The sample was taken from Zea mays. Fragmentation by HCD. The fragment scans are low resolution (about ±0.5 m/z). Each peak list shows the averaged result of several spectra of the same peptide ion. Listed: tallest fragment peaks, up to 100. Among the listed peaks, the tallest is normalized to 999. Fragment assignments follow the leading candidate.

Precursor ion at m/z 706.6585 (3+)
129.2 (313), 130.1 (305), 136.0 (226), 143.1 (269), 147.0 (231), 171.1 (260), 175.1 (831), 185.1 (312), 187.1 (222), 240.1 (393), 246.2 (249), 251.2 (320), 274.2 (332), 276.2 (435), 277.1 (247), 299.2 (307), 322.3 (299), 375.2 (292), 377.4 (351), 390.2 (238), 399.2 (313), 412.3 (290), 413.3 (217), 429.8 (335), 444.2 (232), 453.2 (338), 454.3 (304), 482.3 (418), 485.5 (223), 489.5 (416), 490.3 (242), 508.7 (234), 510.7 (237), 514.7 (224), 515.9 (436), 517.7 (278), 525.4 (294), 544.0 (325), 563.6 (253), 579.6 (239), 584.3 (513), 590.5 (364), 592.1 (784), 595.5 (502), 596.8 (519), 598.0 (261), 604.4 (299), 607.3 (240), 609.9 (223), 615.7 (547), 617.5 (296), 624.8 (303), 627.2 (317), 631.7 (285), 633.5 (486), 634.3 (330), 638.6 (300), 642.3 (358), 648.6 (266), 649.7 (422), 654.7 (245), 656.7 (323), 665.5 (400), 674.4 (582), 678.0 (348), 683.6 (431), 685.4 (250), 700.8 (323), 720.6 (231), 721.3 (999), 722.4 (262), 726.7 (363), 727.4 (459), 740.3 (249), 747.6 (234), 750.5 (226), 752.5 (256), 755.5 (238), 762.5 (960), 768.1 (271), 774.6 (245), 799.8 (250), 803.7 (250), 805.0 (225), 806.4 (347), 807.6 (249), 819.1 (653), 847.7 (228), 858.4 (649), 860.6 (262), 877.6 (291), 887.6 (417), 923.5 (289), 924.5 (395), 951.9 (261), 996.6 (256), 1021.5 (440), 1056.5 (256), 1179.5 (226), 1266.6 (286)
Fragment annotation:
y1 +R	175.1
y3 +YD	453.2
y4 +M	584.3
y5 +H	721.3
y6 +H	858.4
y6^2	429.8
y7 +Y	1021.5
y9 +SA	1179.5
y9^2	590.5
y10 +S	1266.6
y11^2 +V	683.6
y12^2 +S	726.7
y13^2 +A	762.5
y14^2 +L	819.1
y15^2 +H	887.6
y15^3	592.1
y16^3 +A	615.7
y17^3 +W	678.0
b2 +SW	274.2
b4 +AH	482.3
b5 +L	595.5
b7^2 +AS	377.4
b14^2	768.1
a2	246.2
prec-H2O^3	700.8
imm(Y)	136.0
y5 13C	722.4
Proposed sequence: SWAHLASVSSAYHHMYDR
Confidence in the match: 99%
PTMs: none; Chemical formula: C94H132N28O27S; Bonds covered: 15 of 17; Order not fixed by the main ion series: S10-A11, Y16-D17